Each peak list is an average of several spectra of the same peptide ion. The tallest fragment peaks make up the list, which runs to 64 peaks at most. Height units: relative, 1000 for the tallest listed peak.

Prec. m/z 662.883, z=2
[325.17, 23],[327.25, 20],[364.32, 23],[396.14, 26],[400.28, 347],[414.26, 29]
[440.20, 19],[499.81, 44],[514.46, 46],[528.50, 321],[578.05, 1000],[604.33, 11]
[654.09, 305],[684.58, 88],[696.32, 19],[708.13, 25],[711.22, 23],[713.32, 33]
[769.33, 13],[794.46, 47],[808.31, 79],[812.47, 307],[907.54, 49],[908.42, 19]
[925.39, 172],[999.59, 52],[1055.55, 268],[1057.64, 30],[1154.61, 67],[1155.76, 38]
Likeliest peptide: GIVGDAEVALKPR (confidence 90%)
Chemical formula: C58H101N17O18
Theoretical neutral mass: 1323.7510 Da
Share of listed intensity explained: 85%
Backbone bonds with an ion: 5 of 12
Protein match: Proliferating cell nuclear antigen 1 (PCNA1, P61074)
Location: 175-187
Taxon: Plasmodium falciparum
Order not shown by the fragments: G1-I2, D5-A6, E7-L10, K11-R13
Matched peaks: y3 400.28, y7 812.47, y9^2 499.81, y10 1055.55, y10^2 528.50, y11 1154.61, y11^2 578.05, b4 327.25, b10 925.39, b10-H2O 907.54, a5 414.26, a8 713.32, p-H2O^2 654.09, y11+i 1155.76

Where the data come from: This one is from Plasmodium falciparum. The fragmentation method was CID. Fragments were measured at unit resolution, so match them within 0.5 m/z.